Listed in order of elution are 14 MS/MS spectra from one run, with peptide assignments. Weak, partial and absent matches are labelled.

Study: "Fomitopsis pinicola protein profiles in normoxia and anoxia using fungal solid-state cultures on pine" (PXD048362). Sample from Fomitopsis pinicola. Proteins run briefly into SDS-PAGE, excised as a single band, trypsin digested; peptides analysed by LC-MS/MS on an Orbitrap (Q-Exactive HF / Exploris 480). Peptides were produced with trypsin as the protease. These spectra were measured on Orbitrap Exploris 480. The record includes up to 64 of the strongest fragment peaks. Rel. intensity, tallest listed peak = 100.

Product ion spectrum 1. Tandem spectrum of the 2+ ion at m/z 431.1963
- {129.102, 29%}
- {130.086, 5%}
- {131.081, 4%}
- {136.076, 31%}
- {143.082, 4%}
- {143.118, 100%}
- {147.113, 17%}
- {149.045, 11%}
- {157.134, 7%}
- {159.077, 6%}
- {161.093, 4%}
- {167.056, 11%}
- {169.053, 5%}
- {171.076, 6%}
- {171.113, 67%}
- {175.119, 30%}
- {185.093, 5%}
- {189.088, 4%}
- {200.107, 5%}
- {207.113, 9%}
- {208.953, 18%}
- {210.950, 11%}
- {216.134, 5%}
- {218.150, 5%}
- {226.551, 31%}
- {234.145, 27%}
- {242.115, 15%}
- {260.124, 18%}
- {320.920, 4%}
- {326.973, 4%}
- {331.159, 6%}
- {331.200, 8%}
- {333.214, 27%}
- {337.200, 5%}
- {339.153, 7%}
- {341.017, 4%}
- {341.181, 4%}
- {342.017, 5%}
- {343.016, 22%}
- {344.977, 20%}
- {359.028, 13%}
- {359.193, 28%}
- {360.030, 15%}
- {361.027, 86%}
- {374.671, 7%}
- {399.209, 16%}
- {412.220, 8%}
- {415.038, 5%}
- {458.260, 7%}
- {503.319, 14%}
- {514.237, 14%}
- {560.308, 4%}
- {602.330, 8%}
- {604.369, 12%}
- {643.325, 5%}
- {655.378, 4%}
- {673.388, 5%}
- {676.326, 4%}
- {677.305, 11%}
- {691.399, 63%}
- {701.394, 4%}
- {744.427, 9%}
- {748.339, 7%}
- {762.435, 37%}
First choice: [+42.0106]-AAYDHSR [fairly high, 90%]
Modified residues: acetylation on the N-terminus
Precursor mass error: +0.4 ppm
Peak labels: 136.076 -> imm Y, 175.119 -> y1, 185.093 -> b2, 339.153 -> y5++, 374.671 -> y6++, 399.209 -> y3, 514.237 -> y4, 677.305 -> y5, 748.339 -> y6

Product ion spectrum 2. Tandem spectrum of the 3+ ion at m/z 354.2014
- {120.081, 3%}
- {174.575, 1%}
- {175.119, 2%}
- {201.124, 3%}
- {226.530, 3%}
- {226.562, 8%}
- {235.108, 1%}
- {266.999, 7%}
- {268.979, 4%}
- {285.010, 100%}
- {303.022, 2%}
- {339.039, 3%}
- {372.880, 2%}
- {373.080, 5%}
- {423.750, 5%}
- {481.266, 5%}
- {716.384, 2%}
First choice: VDLSARPFR [fairly high, 90%]
Modified residues: none
Precursor mass error: -0.1 ppm
Peak labels: 120.081 -> imm F, 175.119 -> y1, 423.750 -> y7++, 481.266 -> y8++, 716.384 -> y6-NH3

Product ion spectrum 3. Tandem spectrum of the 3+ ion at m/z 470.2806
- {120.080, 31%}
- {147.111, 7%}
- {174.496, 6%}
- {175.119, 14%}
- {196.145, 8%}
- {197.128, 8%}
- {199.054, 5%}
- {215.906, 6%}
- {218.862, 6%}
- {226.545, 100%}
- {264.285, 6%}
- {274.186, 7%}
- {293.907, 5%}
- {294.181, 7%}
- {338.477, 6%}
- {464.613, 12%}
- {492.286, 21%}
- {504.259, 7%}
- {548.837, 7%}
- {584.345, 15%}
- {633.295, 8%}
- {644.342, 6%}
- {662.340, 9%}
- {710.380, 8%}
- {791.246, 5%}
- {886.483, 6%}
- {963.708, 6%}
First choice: QLALPLRDVEVR [fairly high, 90%]
Modified residues: none
Precursor mass error: +0.1 ppm
Peak labels: 175.119 -> y1, 274.186 -> y2, 492.286 -> y8++, 584.345 -> y10++, 710.380 -> internal PLRDVE

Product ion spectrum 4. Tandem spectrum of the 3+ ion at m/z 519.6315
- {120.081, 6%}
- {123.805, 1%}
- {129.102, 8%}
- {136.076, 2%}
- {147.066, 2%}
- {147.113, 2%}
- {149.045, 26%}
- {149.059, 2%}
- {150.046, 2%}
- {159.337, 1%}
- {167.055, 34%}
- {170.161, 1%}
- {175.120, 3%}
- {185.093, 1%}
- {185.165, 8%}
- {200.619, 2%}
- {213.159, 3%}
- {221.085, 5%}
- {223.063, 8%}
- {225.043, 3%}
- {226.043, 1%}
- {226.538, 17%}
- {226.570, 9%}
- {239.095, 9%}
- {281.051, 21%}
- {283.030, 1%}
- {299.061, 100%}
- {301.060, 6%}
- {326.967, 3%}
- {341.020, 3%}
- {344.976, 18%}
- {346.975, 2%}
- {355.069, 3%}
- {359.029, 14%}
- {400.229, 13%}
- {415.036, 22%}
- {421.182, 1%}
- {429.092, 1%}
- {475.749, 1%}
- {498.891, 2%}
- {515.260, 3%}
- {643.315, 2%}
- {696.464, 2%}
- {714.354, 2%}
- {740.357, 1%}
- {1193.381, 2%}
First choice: LVLKELFAQDPQR [fairly high, 90%]
Modified residues: none
Precursor mass error: +0.3 ppm
Peak labels: 120.081 -> imm F, 175.120 -> y1, 185.165 -> a2, 200.619 -> y3++, 213.159 -> b2, 400.229 -> y3, 515.260 -> y4, 643.315 -> y5, 696.464 -> b6, 714.354 -> y6

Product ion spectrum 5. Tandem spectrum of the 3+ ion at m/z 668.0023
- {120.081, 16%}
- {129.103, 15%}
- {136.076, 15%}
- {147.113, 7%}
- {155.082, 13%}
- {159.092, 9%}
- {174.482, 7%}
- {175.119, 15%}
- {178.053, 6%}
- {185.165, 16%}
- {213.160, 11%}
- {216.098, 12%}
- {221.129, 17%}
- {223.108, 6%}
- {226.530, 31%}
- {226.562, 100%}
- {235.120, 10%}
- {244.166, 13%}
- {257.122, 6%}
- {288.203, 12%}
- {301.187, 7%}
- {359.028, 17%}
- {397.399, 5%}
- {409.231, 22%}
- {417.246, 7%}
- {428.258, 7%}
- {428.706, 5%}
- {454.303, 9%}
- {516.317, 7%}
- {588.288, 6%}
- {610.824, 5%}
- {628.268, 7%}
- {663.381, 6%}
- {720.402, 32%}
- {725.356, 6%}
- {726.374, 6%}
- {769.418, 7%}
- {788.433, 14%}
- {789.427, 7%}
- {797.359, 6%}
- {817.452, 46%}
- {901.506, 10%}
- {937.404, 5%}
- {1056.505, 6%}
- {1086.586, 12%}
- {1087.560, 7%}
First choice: VLDPHYETTEPGFVELR [high, 99%]
Modified residues: none
Precursor mass error: +0.4 ppm
Peak labels: 120.081 -> imm F, 136.076 -> imm Y, 175.119 -> y1, 185.165 -> a2, 213.160 -> b2, 288.203 -> y2, 409.231 -> y7++, 417.246 -> y3, 516.317 -> y4, 628.268 -> internal PHYET, 663.381 -> y5, 720.402 -> y6, 725.356 -> b6, 817.452 -> y7, 1056.505 -> b9

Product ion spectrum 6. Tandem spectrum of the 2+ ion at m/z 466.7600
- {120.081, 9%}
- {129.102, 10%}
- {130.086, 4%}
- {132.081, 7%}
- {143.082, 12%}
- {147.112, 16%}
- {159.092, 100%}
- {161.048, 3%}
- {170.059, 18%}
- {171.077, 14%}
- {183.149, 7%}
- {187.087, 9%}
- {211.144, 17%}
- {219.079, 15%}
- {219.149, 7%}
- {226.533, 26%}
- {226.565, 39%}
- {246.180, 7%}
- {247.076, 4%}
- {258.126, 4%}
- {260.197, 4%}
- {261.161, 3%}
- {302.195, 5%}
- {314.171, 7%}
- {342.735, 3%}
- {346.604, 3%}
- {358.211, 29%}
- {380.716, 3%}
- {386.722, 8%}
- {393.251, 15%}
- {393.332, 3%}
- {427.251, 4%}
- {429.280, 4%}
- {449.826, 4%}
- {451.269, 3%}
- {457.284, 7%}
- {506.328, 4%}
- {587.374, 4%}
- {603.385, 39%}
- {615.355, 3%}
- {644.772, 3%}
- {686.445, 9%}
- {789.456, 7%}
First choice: DMVDVLIK [fairly high, 90%]
Modified residues: none
Precursor mass error: +0.6 ppm
Peak labels: 129.102 -> y1-H2O, 130.086 -> y1-NH3, 147.112 -> y1, 219.079 -> a2, 247.076 -> b2, 260.197 -> y2, 587.374 -> y5, 686.445 -> y6

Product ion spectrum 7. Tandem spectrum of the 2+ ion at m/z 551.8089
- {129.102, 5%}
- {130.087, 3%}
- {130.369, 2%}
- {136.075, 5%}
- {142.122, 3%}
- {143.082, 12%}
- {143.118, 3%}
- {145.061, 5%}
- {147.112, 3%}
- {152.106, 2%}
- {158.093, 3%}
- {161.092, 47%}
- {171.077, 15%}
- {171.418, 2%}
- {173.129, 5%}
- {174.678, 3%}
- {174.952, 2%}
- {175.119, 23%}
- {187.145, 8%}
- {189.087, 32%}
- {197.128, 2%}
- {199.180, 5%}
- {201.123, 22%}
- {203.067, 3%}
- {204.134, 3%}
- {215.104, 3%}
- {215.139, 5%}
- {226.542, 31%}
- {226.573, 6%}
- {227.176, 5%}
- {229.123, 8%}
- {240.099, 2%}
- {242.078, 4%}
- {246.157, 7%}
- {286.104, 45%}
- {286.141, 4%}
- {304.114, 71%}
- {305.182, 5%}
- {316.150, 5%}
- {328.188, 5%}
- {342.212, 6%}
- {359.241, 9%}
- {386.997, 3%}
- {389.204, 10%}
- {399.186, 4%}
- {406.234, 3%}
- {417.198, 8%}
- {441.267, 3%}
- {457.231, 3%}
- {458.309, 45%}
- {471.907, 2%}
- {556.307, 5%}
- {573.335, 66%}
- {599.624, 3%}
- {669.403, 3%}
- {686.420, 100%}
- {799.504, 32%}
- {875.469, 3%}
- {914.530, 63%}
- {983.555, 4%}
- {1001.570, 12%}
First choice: TSDILDVIAR [high, 99%]
Modified residues: none
Precursor mass error: +0.2 ppm
Peak labels: 158.093 -> y1-NH3, 161.092 -> a2, 171.077 -> b2-H2O, 175.119 -> y1, 189.087 -> b2, 199.180 -> internal IL-CO, 203.067 -> internal SD, 215.104 -> internal DV, 227.176 -> internal IL, 246.157 -> y2, 286.104 -> b3-H2O, 304.114 -> b3, 316.150 -> internal SDI, 328.188 -> internal LDV, 342.212 -> y3-NH3, 359.241 -> y3, 389.204 -> a4, 399.186 -> b4-H2O, 417.198 -> b4, 441.267 -> internal ILDV, 457.231 -> internal DILD, 458.309 -> y4, 556.307 -> y5-NH3, 573.335 -> y5, 686.420 -> y6, 799.504 -> y7, 914.530 -> y8, 983.555 -> y9-H2O, 1001.570 -> y9

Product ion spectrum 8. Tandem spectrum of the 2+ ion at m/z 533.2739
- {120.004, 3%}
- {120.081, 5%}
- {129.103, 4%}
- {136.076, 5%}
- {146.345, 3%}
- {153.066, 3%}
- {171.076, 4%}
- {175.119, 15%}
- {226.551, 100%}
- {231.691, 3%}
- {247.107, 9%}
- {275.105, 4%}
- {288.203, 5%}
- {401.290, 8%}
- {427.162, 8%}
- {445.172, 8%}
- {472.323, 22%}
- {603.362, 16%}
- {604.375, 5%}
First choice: [-17.0265]-QYSTMALIR [high, 99%]
Modified residues: cyclisation to pyroglutamate on the N-terminus
Precursor mass error: +0.7 ppm
Peak labels: 136.076 -> imm Y, 175.119 -> y1, 247.107 -> a2, 275.105 -> b2, 288.203 -> y2, 401.290 -> y3, 445.172 -> b4-H2O, 472.323 -> y4, 603.362 -> y5

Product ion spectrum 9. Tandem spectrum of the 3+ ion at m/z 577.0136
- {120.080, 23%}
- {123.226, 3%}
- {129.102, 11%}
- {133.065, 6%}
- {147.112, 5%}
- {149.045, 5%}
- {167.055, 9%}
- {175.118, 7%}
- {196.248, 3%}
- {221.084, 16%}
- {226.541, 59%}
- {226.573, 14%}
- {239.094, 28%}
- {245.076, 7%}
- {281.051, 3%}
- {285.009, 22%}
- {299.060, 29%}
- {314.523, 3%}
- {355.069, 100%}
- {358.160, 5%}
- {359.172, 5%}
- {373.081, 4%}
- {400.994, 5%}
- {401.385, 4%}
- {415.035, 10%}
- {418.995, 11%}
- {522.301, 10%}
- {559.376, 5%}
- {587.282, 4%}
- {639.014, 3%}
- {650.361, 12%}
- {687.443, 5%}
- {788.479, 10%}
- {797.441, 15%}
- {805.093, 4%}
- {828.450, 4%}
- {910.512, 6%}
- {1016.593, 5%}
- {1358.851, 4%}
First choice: KLPFNIDLTQSLLVK [fairly high, 90%]
Modified residues: none
Precursor mass error: +0.2 ppm
Peak labels: 120.080 -> imm F, 129.102 -> y1-H2O, 147.112 -> y1, 559.376 -> y5, 687.443 -> y6, 788.479 -> y7, 828.450 -> b7, 1016.593 -> y9
Apparently also in the isolation window: EDLFQSFLR (2+, m/z 577.80): 175.118 -> y1, 245.076 -> b2, 358.160 -> b3, 522.301 -> y4, 650.361 -> y5, 910.512 -> y7

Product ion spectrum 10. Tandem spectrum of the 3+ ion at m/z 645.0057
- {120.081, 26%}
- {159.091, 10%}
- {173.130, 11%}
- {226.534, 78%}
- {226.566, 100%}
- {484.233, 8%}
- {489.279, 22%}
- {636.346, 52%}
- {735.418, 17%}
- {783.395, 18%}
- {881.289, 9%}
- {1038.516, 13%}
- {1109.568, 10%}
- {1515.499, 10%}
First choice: AGVPGLSELADSTVFSQVR [fairly high, 90%]
Modified residues: none
Precursor mass error: +0.0 ppm
Peak labels: 120.081 -> imm F, 489.279 -> y4, 636.346 -> y5, 735.418 -> y6, 1038.516 -> y9, 1109.568 -> y10

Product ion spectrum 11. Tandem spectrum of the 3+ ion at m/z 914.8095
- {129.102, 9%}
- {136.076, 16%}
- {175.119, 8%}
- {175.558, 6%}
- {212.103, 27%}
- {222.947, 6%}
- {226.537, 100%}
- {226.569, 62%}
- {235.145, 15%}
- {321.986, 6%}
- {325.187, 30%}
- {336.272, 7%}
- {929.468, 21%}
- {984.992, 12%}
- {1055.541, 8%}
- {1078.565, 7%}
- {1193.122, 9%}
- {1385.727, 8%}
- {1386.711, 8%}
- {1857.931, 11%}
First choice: YVPNLVAQPFEVSKDYVQLVYDR [low, 60%] / anything else [low, 40%]
Peak labels: 136.076 -> imm Y, 175.119 -> y1, 235.145 -> a2, 325.187 -> internal PNL, 929.468 -> y15++, 984.992 -> y16-NH3++, 1055.541 -> y8, 1078.565 -> y18++, 1385.727 -> y11, 1857.931 -> y15

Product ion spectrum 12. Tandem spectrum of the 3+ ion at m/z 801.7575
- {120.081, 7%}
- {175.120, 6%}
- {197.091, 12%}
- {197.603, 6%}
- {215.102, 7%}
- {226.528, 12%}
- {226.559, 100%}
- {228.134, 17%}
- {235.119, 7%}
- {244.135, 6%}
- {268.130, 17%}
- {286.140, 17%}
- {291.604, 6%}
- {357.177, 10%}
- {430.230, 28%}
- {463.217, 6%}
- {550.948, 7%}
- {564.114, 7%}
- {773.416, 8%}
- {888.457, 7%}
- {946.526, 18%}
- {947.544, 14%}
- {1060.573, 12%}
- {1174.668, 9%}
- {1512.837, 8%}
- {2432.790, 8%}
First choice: [+42.0106]-ATAANSVPHPTLISIDPFVPADK [fairly high, 90%]
Modified residues: acetylation on the N-terminus
Precursor mass error: +1.0 ppm
Peak labels: 120.081 -> imm F, 197.091 -> b2-H2O, 215.102 -> b2, 268.130 -> b3-H2O, 286.140 -> b3, 357.177 -> b4, 430.230 -> y4, 773.416 -> y7, 1512.837 -> y14

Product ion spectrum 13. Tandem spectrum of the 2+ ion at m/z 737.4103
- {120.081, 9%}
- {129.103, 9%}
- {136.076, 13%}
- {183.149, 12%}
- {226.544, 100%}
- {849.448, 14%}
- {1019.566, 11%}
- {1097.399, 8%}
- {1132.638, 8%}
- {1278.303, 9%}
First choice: LMPLGLGVLGDFNK [low, 60%] / anything else [low, 40%]
Peak labels: 120.081 -> imm F, 129.103 -> y1-H2O, 849.448 -> y8, 1019.566 -> y10, 1132.638 -> y11

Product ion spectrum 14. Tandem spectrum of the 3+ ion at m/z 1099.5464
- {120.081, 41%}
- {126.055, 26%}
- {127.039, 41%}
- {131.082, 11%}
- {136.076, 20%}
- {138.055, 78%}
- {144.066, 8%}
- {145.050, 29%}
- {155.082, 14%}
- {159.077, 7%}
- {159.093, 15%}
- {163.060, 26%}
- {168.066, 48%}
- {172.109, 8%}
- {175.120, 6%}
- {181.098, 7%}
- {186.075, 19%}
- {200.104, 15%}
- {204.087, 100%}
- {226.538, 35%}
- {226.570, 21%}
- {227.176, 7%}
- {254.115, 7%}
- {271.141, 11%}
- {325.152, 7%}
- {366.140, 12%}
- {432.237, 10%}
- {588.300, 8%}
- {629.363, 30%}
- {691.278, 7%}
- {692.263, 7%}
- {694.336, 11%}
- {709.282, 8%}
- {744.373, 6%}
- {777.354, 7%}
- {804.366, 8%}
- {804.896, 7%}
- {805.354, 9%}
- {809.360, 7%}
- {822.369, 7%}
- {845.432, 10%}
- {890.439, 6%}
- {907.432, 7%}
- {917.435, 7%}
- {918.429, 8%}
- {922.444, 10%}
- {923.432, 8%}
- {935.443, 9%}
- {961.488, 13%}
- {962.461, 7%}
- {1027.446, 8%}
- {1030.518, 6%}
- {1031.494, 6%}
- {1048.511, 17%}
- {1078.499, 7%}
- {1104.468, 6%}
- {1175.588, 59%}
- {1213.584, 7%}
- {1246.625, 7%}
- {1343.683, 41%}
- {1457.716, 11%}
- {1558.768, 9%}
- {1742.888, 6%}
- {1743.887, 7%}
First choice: QAAAGQNGASVYIHWALTNPAPGVLDFDAWR [fairly high, 90%]
Modified residues: none
Precursor mass error: +0.3 ppm
Peak labels: 120.081 -> imm F, 136.076 -> imm Y, 159.093 -> imm W, 172.109 -> a2, 175.120 -> y1, 200.104 -> b2, 254.115 -> b3-NH3, 271.141 -> b3, 325.152 -> b4-NH3, 432.237 -> y3, 588.300 -> y10++, 694.336 -> y5, 809.360 -> y6, 922.444 -> y7, 1175.588 -> y10, 1246.625 -> y11, 1343.683 -> y12, 1457.716 -> y13, 1558.768 -> y14, 1742.888 -> y16, 1743.887 -> y16 M+1